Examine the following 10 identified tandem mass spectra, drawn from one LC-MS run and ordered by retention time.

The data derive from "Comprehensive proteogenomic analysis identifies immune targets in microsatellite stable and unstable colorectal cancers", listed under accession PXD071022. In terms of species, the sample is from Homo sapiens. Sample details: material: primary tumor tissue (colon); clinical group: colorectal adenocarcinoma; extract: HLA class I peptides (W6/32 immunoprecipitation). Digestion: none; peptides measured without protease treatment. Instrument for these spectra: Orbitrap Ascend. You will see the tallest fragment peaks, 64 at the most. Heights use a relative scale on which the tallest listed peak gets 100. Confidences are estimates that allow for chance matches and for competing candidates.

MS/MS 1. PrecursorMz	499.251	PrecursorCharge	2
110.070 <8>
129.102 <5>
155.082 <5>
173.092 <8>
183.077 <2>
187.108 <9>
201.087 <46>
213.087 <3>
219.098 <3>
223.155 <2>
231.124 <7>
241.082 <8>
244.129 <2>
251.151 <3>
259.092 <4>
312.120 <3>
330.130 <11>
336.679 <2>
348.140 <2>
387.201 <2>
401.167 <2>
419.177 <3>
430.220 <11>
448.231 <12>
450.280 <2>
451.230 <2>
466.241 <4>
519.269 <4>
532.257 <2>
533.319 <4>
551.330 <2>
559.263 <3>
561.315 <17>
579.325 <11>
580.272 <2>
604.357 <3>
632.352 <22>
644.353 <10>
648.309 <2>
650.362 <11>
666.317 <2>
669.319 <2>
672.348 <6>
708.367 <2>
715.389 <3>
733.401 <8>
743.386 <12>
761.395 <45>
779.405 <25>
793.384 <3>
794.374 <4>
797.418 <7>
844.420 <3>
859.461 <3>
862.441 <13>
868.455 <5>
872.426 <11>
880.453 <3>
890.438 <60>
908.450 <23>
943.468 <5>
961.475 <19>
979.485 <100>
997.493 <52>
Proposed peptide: EAKHIAEEA
Probability: 99%
PTMs: none
Molecular formula: C42H68N12O16
Assigned peaks:
110.070 <8> <imm. H>
129.102 <5> <?>
155.082 <5> <?>
173.092 <8> <a2>
183.077 <2> <b2-18>
187.108 <9> <?>
201.087 <46> <b2>
213.087 <3> <?>
219.098 <3> <y2>
223.155 <2> <int. HI-28>
231.124 <7> <?>
241.082 <8> <int. EE-18>
244.129 <2> <?>
251.151 <3> <int. HI>
259.092 <4> <int. EE>
312.120 <3> <?>
330.130 <11> <y3-18>
336.679 <2> <?>
348.140 <2> <y3>
387.201 <2> <?>
401.167 <2> <y4-18>
419.177 <3> <y4>
430.220 <11> <?>
448.231 <12> <b4-18>
450.280 <2> <int. AKHI>
451.230 <2> <int. HIAE>
466.241 <4> <b4>
519.269 <4> <?>
532.257 <2> <y5>
533.319 <4> <?>
551.330 <2> <a5>
559.263 <3> <?>
561.315 <17> <b5-18>
579.325 <11> <b5>
580.272 <2> <?>
604.357 <3> <?>
632.352 <22> <b6-18>
644.353 <10> <?>
648.309 <2> <?>
650.362 <11> <b6>
666.317 <2> <?>
669.319 <2> <y6>
672.348 <6> <?>
708.367 <2> <?>
715.389 <3> <?>
733.401 <8> <?>
743.386 <12> <?>
761.395 <45> <b7-18>
779.405 <25> <b7>
793.384 <3> <?>
794.374 <4> <?>
797.418 <7> <y7>
844.420 <3> <?>
859.461 <3> <?>
862.441 <13> <?>
868.455 <5> <y8>
872.426 <11> <?>
880.453 <3> <a8>
890.438 <60> <b8-18>
908.450 <23> <b8>
943.468 <5> <?>
961.475 <19> <?>
979.485 <100> <?>
997.493 <52> <parent>

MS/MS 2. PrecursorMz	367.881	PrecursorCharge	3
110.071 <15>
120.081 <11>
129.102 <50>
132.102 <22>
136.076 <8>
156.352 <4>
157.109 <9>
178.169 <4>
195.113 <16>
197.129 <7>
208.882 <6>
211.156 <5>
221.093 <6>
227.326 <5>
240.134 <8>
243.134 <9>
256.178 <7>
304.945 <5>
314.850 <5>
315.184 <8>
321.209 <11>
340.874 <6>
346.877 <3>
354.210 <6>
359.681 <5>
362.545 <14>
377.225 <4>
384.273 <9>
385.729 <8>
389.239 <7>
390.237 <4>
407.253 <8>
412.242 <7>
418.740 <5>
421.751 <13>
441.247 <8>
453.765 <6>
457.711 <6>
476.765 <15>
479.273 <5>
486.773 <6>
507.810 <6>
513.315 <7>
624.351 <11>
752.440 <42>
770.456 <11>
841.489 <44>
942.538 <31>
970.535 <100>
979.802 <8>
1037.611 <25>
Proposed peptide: RVKEKEAEL
Probability: 99%
PTMs: none
Molecular formula: C47H84N14O16
Assigned peaks:
110.071 <15> <?>
120.081 <11> <b2-17^2>
129.102 <50> <?>
132.102 <22> <y1>
136.076 <8> <?>
156.352 <4> <?>
157.109 <9> <?>
178.169 <4> <?>
195.113 <16> <?>
197.129 <7> <?>
208.882 <6> <?>
211.156 <5> <?>
221.093 <6> <?>
227.326 <5> <?>
240.134 <8> <?>
243.134 <9> <y2-18>
256.178 <7> <b2>
304.945 <5> <?>
314.850 <5> <?>
315.184 <8> <?>
321.209 <11> <b5^2>
340.874 <6> <?>
346.877 <3> <?>
354.210 <6> <?>
359.681 <5> <y6^2>
362.545 <14> <?>
377.225 <4> <?>
384.273 <9> <b3>
385.729 <8> <b6^2>
389.239 <7> <?>
390.237 <4> <?>
407.253 <8> <?>
412.242 <7> <b7-18^2>
418.740 <5> <?>
421.751 <13> <?>
441.247 <8> <?>
453.765 <6> <?>
457.711 <6> <?>
476.765 <15> <b8-18^2>
479.273 <5> <?>
486.773 <6> <?>
507.810 <6> <?>
513.315 <7> <b4>
624.351 <11> <?>
752.440 <42> <b6-18>
770.456 <11> <b6>
841.489 <44> <b7>
942.538 <31> <a8>
970.535 <100> <b8>
979.802 <8> <?>
1037.611 <25> <?>

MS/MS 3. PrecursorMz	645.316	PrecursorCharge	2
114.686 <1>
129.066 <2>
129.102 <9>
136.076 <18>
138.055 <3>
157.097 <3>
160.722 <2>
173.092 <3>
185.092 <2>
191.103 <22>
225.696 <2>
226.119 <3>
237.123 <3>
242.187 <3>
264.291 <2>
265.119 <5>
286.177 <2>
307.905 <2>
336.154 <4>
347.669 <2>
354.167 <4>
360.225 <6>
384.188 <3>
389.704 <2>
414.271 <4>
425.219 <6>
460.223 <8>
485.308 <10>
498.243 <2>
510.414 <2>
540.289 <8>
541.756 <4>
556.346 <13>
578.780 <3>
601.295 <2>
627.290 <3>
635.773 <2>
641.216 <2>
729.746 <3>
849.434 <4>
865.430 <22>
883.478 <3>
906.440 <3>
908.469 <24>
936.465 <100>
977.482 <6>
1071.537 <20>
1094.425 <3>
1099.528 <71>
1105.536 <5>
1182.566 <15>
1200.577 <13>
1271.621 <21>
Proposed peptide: SPQARPNNAYTA
Probability: 99%
PTMs: none
Molecular formula: C54H84N18O19
Assigned peaks:
114.686 <1> <?>
129.066 <2> <?>
129.102 <9> <?>
136.076 <18> <imm. Y>
138.055 <3> <?>
157.097 <3> <a2>
160.722 <2> <?>
173.092 <3> <y2-18>
185.092 <2> <b2>
191.103 <22> <y2>
225.696 <2> <?>
226.119 <3> <int. PQ>
237.123 <3> <int. YT-28>
242.187 <3> <?>
264.291 <2> <?>
265.119 <5> <int. YT>
286.177 <2> <?>
307.905 <2> <?>
336.154 <4> <y3-18>
347.669 <2> <?>
354.167 <4> <y3>
360.225 <6> <?>
384.188 <3> <b4>
389.704 <2> <?>
414.271 <4> <?>
425.219 <6> <?>
460.223 <8> <b9-17^2>
485.308 <10> <?>
498.243 <2> <?>
510.414 <2> <?>
540.289 <8> <b5>
541.756 <4> <b10-17^2>
556.346 <13> <?>
578.780 <3> <?>
601.295 <2> <?>
627.290 <3> <?>
635.773 <2> <?>
641.216 <2> <?>
729.746 <3> <?>
849.434 <4> <?>
865.430 <22> <b8>
883.478 <3> <?>
906.440 <3> <y8>
908.469 <24> <a9>
936.465 <100> <b9>
977.482 <6> <y9>
1071.537 <20> <a10>
1094.425 <3> <?>
1099.528 <71> <b10>
1105.536 <5> <y10>
1182.566 <15> <b11-18>
1200.577 <13> <b11>
1271.621 <21> <?>

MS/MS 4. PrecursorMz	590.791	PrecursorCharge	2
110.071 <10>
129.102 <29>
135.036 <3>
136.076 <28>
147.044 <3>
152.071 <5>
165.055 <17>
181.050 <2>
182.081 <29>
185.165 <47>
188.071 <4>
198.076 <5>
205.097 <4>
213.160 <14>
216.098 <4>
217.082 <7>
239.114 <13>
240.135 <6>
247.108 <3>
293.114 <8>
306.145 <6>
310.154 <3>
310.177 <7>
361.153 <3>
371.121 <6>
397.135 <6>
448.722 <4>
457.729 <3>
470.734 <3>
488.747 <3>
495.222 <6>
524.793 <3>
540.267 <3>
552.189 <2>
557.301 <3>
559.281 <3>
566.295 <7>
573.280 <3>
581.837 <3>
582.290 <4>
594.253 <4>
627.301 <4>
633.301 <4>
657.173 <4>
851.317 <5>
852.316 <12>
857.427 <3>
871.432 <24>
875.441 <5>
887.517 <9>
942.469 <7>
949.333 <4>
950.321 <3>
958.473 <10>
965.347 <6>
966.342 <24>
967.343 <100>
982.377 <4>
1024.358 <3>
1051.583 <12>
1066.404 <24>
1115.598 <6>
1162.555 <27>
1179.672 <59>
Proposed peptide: HTAPPENKTW
Probability: 90%
PTMs: none
Molecular formula: C53H77N15O16
Assigned peaks:
110.071 <10> <imm. H>
129.102 <29> <?>
135.036 <3> <?>
136.076 <28> <?>
147.044 <3> <?>
152.071 <5> <?>
165.055 <17> <?>
181.050 <2> <?>
182.081 <29> <?>
185.165 <47> <?>
188.071 <4> <?>
198.076 <5> <?>
205.097 <4> <y1>
213.160 <14> <?>
216.098 <4> <?>
217.082 <7> <?>
239.114 <13> <b2>
240.135 <6> <?>
247.108 <3> <?>
293.114 <8> <?>
306.145 <6> <y2>
310.154 <3> <b3>
310.177 <7> <?>
361.153 <3> <?>
371.121 <6> <?>
397.135 <6> <?>
448.722 <4> <?>
457.729 <3> <?>
470.734 <3> <?>
488.747 <3> <b9^2>
495.222 <6> <?>
524.793 <3> <?>
540.267 <3> <?>
552.189 <2> <?>
557.301 <3> <?>
559.281 <3> <?>
566.295 <7> <?>
573.280 <3> <?>
581.837 <3> <?>
582.290 <4> <?>
594.253 <4> <?>
627.301 <4> <?>
633.301 <4> <b6>
657.173 <4> <?>
851.317 <5> <?>
852.316 <12> <?>
857.427 <3> <b8-18>
871.432 <24> <y7>
875.441 <5> <b8>
887.517 <9> <?>
942.469 <7> <y8>
949.333 <4> <?>
950.321 <3> <?>
958.473 <10> <b9-18>
965.347 <6> <?>
966.342 <24> <?>
967.343 <100> <?>
982.377 <4> <?>
1024.358 <3> <?>
1051.583 <12> <?>
1066.404 <24> <?>
1115.598 <6> <?>
1162.555 <27> <?>
1179.672 <59> <?>

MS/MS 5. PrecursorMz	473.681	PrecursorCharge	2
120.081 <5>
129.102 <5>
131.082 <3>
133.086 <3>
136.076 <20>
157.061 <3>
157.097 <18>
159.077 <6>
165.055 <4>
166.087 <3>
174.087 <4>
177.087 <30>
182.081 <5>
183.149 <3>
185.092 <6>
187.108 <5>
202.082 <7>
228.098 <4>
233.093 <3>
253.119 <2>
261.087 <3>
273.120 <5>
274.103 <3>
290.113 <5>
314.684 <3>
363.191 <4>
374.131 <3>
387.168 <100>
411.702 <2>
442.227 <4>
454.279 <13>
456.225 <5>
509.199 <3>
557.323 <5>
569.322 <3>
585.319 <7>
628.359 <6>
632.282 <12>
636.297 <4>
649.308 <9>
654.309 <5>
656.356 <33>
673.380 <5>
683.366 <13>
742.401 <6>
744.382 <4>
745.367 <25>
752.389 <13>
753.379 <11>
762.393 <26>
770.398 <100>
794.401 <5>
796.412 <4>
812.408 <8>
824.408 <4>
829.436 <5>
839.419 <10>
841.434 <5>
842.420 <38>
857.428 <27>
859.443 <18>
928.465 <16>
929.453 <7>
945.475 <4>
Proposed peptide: NSDGYGGNY
Probability: 90%
PTMs: none
Molecular formula: C39H51N11O17
Assigned peaks:
120.081 <5> <?>
129.102 <5> <?>
131.082 <3> <?>
133.086 <3> <?>
136.076 <20> <imm. Y>
157.061 <3> <?>
157.097 <18> <?>
159.077 <6> <?>
165.055 <4> <?>
166.087 <3> <?>
174.087 <4> <a2>
177.087 <30> <?>
182.081 <5> <y1>
183.149 <3> <?>
185.092 <6> <?>
187.108 <5> <?>
202.082 <7> <b2>
228.098 <4> <?>
233.093 <3> <?>
253.119 <2> <?>
261.087 <3> <?>
273.120 <5> <?>
274.103 <3> <?>
290.113 <5> <?>
314.684 <3> <?>
363.191 <4> <?>
374.131 <3> <b4>
387.168 <100> <?>
411.702 <2> <?>
442.227 <4> <?>
454.279 <13> <?>
456.225 <5> <?>
509.199 <3> <?>
557.323 <5> <?>
569.322 <3> <?>
585.319 <7> <?>
628.359 <6> <?>
632.282 <12> <?>
636.297 <4> <?>
649.308 <9> <?>
654.309 <5> <?>
656.356 <33> <?>
673.380 <5> <?>
683.366 <13> <?>
742.401 <6> <?>
744.382 <4> <?>
745.367 <25> <?>
752.389 <13> <?>
753.379 <11> <?>
762.393 <26> <?>
770.398 <100> <?>
794.401 <5> <?>
796.412 <4> <?>
812.408 <8> <?>
824.408 <4> <?>
829.436 <5> <?>
839.419 <10> <?>
841.434 <5> <?>
842.420 <38> <?>
857.428 <27> <?>
859.443 <18> <?>
928.465 <16> <?>
929.453 <7> <?>
945.475 <4> <?>
Probable second peptide in the scan: SPLRMANSA, charge 2, m/z 473.74; its peaks: 177.087 = y2 | 185.092 = b2 | 454.279 = b4 | 585.319 = b5 | 649.308 = y6 | 656.356 = b6 | 762.393 = y7 | 770.398 = b7 | 857.428 = b8 | 859.443 = y8

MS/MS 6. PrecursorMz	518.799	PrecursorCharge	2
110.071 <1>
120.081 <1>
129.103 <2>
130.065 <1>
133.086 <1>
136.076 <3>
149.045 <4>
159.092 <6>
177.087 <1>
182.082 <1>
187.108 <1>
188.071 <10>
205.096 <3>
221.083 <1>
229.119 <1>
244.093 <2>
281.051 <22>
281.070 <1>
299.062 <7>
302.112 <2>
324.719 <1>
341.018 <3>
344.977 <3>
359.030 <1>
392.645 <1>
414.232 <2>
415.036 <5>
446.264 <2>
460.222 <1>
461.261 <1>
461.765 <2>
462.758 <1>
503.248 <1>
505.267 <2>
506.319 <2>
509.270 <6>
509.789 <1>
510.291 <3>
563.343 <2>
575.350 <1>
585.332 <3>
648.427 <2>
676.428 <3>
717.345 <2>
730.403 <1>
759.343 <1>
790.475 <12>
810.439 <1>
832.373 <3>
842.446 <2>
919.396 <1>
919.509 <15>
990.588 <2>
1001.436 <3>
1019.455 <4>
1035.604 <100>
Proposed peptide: LRHVGLNEV
Probability: 90%
PTMs: none
Molecular formula: C45H77N15O13
Assigned peaks:
110.071 <1> <imm. H>
120.081 <1> <?>
129.103 <2> <?>
130.065 <1> <?>
133.086 <1> <?>
136.076 <3> <?>
149.045 <4> <?>
159.092 <6> <?>
177.087 <1> <?>
182.082 <1> <?>
187.108 <1> <?>
188.071 <10> <?>
205.096 <3> <?>
221.083 <1> <?>
229.119 <1> <y2-18>
244.093 <2> <?>
281.051 <22> <?>
281.070 <1> <?>
299.062 <7> <?>
302.112 <2> <?>
324.719 <1> <?>
341.018 <3> <?>
344.977 <3> <?>
359.030 <1> <?>
392.645 <1> <?>
414.232 <2> <?>
415.036 <5> <?>
446.264 <2> <?>
460.222 <1> <?>
461.261 <1> <?>
461.765 <2> <?>
462.758 <1> <?>
503.248 <1> <?>
505.267 <2> <?>
506.319 <2> <b4>
509.270 <6> <?>
509.789 <1> <parent-18^2>
510.291 <3> <parent-17^2>
563.343 <2> <b5>
575.350 <1> <?>
585.332 <3> <?>
648.427 <2> <?>
676.428 <3> <b6>
717.345 <2> <?>
730.403 <1> <?>
759.343 <1> <?>
790.475 <12> <b7>
810.439 <1> <?>
832.373 <3> <?>
842.446 <2> <?>
919.396 <1> <?>
919.509 <15> <b8>
990.588 <2> <?>
1001.436 <3> <?>
1019.455 <4> <?>
1035.604 <100> <?>

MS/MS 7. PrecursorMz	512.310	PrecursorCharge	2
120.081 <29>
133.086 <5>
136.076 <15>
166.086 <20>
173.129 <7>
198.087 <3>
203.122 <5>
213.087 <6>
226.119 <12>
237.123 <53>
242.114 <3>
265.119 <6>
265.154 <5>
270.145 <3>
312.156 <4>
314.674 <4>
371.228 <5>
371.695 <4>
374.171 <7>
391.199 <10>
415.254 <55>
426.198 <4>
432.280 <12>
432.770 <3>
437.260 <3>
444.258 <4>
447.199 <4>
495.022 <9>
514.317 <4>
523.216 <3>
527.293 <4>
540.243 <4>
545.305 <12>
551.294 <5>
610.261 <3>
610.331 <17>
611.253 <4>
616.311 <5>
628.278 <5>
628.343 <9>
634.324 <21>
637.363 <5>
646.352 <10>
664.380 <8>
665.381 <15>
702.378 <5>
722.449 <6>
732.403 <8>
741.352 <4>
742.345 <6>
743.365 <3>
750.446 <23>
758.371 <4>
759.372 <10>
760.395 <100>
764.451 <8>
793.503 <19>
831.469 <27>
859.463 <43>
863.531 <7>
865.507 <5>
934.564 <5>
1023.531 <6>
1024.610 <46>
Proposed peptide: MVHRLLLAA
Probability: 90%
PTMs: none
Molecular formula: C46H82N14O10S
Assigned peaks:
120.081 <29> <?>
133.086 <5> <?>
136.076 <15> <?>
166.086 <20> <?>
173.129 <7> <?>
198.087 <3> <?>
203.122 <5> <a2>
213.087 <6> <?>
226.119 <12> <?>
237.123 <53> <?>
242.114 <3> <?>
265.119 <6> <?>
265.154 <5> <?>
270.145 <3> <?>
312.156 <4> <?>
314.674 <4> <?>
371.228 <5> <?>
371.695 <4> <?>
374.171 <7> <?>
391.199 <10> <?>
415.254 <55> <?>
426.198 <4> <?>
432.280 <12> <?>
432.770 <3> <?>
437.260 <3> <?>
444.258 <4> <?>
447.199 <4> <?>
495.022 <9> <?>
514.317 <4> <?>
523.216 <3> <?>
527.293 <4> <?>
540.243 <4> <?>
545.305 <12> <?>
551.294 <5> <?>
610.261 <3> <?>
610.331 <17> <?>
611.253 <4> <?>
616.311 <5> <?>
628.278 <5> <?>
628.343 <9> <?>
634.324 <21> <?>
637.363 <5> <b5>
646.352 <10> <?>
664.380 <8> <?>
665.381 <15> <?>
702.378 <5> <?>
722.449 <6> <a6>
732.403 <8> <?>
741.352 <4> <?>
742.345 <6> <?>
743.365 <3> <?>
750.446 <23> <b6>
758.371 <4> <?>
759.372 <10> <?>
760.395 <100> <?>
764.451 <8> <?>
793.503 <19> <y7>
831.469 <27> <?>
859.463 <43> <?>
863.531 <7> <b7>
865.507 <5> <?>
934.564 <5> <b8>
1023.531 <6> <?>
1024.610 <46> <?>
Probable second peptide in the scan: RSLSTTNVF, charge 2, m/z 512.78; its peaks: 166.086 = y1 | 265.154 = y2 | 444.258 = b4 | 545.305 = b5 | 646.352 = b6 | 760.395 = b7 | 859.463 = b8

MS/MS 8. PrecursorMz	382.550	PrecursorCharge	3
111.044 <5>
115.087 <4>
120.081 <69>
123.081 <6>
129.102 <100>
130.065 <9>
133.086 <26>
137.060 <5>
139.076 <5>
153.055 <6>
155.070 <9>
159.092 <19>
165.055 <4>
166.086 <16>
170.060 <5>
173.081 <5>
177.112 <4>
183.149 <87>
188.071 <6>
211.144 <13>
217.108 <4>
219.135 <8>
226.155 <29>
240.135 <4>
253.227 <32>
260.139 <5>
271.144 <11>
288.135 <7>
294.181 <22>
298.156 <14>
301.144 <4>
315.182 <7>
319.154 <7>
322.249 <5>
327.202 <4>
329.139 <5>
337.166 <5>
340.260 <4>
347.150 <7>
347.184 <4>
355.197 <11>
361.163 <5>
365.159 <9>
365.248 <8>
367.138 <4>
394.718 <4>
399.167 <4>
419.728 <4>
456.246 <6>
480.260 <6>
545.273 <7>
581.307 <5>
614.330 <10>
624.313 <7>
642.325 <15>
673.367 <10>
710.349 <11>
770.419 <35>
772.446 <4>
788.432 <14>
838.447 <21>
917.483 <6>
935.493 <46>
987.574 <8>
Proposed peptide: PLPKETWKF
Probability: 99%
PTMs: none
Molecular formula: C57H84N12O13
Assigned peaks:
111.044 <5> <?>
115.087 <4> <?>
120.081 <69> <imm. F>
123.081 <6> <?>
129.102 <100> <?>
130.065 <9> <?>
133.086 <26> <?>
137.060 <5> <?>
139.076 <5> <?>
153.055 <6> <?>
155.070 <9> <?>
159.092 <19> <imm. W>
165.055 <4> <?>
166.086 <16> <y1>
170.060 <5> <?>
173.081 <5> <?>
177.112 <4> <?>
183.149 <87> <a2>
188.071 <6> <?>
211.144 <13> <b2>
217.108 <4> <?>
219.135 <8> <?>
226.155 <29> <?>
240.135 <4> <?>
253.227 <32> <?>
260.139 <5> <?>
271.144 <11> <?>
288.135 <7> <?>
294.181 <22> <y2>
298.156 <14> <?>
301.144 <4> <?>
315.182 <7> <?>
319.154 <7> <?>
322.249 <5> <?>
327.202 <4> <?>
329.139 <5> <?>
337.166 <5> <?>
340.260 <4> <?>
347.150 <7> <?>
347.184 <4> <?>
355.197 <11> <int. PKE>
361.163 <5> <?>
365.159 <9> <?>
365.248 <8> <?>
367.138 <4> <?>
394.718 <4> <?>
399.167 <4> <?>
419.728 <4> <y6^2>
456.246 <6> <int. PKET>
480.260 <6> <y3>
545.273 <7> <int. KETW>
581.307 <5> <y4>
614.330 <10> <?>
624.313 <7> <?>
642.325 <15> <int. PKETW>
673.367 <10> <?>
710.349 <11> <y5>
770.419 <35> <int. PKETWK>
772.446 <4> <?>
788.432 <14> <?>
838.447 <21> <y6>
917.483 <6> <y7-18>
935.493 <46> <y7>
987.574 <8> <?>

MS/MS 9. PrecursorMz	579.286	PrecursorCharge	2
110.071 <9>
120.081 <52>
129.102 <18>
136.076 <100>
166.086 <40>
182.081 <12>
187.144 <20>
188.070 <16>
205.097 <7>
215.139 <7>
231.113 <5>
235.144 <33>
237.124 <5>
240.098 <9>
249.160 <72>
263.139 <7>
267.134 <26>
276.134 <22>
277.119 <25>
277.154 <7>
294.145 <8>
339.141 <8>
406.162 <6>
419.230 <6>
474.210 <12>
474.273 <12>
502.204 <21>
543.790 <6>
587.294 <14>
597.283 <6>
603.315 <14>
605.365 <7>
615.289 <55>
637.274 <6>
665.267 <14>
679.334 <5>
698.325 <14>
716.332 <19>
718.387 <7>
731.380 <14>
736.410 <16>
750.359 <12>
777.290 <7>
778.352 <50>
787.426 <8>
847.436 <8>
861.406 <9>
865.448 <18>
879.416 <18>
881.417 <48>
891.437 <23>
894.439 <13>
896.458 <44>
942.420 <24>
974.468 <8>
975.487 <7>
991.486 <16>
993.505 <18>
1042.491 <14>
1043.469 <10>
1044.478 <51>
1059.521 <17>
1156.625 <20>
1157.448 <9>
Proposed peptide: IYGSGHYITF
Probability: 99%
PTMs: none
Molecular formula: C56H76N12O15
Assigned peaks:
110.071 <9> <imm. H>
120.081 <52> <imm. F>
129.102 <18> <?>
136.076 <100> <imm. Y>
166.086 <40> <y1>
182.081 <12> <?>
187.144 <20> <int. IT-28>
188.070 <16> <?>
205.097 <7> <?>
215.139 <7> <int. IT>
231.113 <5> <?>
235.144 <33> <?>
237.124 <5> <?>
240.098 <9> <?>
249.160 <72> <a2>
263.139 <7> <?>
267.134 <26> <y2>
276.134 <22> <?>
277.119 <25> <?>
277.154 <7> <b2>
294.145 <8> <?>
339.141 <8> <int. GSGH>
406.162 <6> <?>
419.230 <6> <?>
474.210 <12> <?>
474.273 <12> <?>
502.204 <21> <?>
543.790 <6> <?>
587.294 <14> <a6>
597.283 <6> <b6-18>
603.315 <14> <?>
605.365 <7> <?>
615.289 <55> <b6>
637.274 <6> <?>
665.267 <14> <?>
679.334 <5> <?>
698.325 <14> <?>
716.332 <19> <?>
718.387 <7> <?>
731.380 <14> <?>
736.410 <16> <?>
750.359 <12> <a7>
777.290 <7> <?>
778.352 <50> <b7>
787.426 <8> <?>
847.436 <8> <?>
861.406 <9> <?>
865.448 <18> <?>
879.416 <18> <?>
881.417 <48> <y8>
891.437 <23> <b8>
894.439 <13> <?>
896.458 <44> <?>
942.420 <24> <?>
974.468 <8> <b9-18>
975.487 <7> <?>
991.486 <16> <?>
993.505 <18> <?>
1042.491 <14> <?>
1043.469 <10> <?>
1044.478 <51> <y9>
1059.521 <17> <?>
1156.625 <20> <?>
1157.448 <9> <?>
Probable second peptide in the scan: VYKTIMEQF, charge 2, m/z 579.80; its peaks: 263.139 = b2 | 294.145 = y2 | 605.365 = b5 | 736.410 = b6 | 865.448 = b7 | 896.458 = y7 | 993.505 = b8 | 1059.521 = y8

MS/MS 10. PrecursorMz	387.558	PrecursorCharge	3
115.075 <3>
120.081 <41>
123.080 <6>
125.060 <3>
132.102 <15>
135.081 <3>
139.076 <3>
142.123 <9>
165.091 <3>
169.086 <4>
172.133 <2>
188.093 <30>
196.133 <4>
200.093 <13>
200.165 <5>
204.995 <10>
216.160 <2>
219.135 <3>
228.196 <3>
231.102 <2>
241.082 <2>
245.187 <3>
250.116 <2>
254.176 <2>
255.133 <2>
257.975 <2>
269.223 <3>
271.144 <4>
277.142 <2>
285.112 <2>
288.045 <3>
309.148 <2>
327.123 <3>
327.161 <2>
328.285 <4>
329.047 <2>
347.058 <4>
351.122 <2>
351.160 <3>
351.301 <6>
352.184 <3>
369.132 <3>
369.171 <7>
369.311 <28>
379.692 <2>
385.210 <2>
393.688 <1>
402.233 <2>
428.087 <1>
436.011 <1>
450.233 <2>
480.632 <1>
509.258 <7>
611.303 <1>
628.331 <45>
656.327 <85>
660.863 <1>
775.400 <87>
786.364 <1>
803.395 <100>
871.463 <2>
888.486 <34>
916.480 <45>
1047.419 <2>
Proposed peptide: HRTNFFLLL
Probability: 99%
PTMs: none
Molecular formula: C56H85N15O12
Assigned peaks:
115.075 <3> <?>
120.081 <41> <imm. F>
123.080 <6> <?>
125.060 <3> <?>
132.102 <15> <y1>
135.081 <3> <?>
139.076 <3> <b2-17^2>
142.123 <9> <?>
165.091 <3> <?>
169.086 <4> <?>
172.133 <2> <?>
188.093 <30> <?>
196.133 <4> <?>
200.093 <13> <?>
200.165 <5> <?>
204.995 <10> <?>
216.160 <2> <?>
219.135 <3> <?>
228.196 <3> <?>
231.102 <2> <?>
241.082 <2> <?>
245.187 <3> <y2>
250.116 <2> <?>
254.176 <2> <?>
255.133 <2> <b4^2>
257.975 <2> <?>
269.223 <3> <?>
271.144 <4> <?>
277.142 <2> <b2-17>
285.112 <2> <?>
288.045 <3> <?>
309.148 <2> <?>
327.123 <3> <?>
327.161 <2> <?>
328.285 <4> <?>
329.047 <2> <?>
347.058 <4> <?>
351.122 <2> <?>
351.160 <3> <?>
351.301 <6> <?>
352.184 <3> <?>
369.132 <3> <?>
369.171 <7> <?>
369.311 <28> <?>
379.692 <2> <?>
385.210 <2> <?>
393.688 <1> <b6-17^2>
402.233 <2> <?>
428.087 <1> <?>
436.011 <1> <?>
450.233 <2> <b7-17^2>
480.632 <1> <?>
509.258 <7> <b4>
611.303 <1> <?>
628.331 <45> <a5>
656.327 <85> <b5>
660.863 <1> <?>
775.400 <87> <a6>
786.364 <1> <b6-17>
803.395 <100> <b6>
871.463 <2> <?>
888.486 <34> <a7>
916.480 <45> <b7>
1047.419 <2> <?>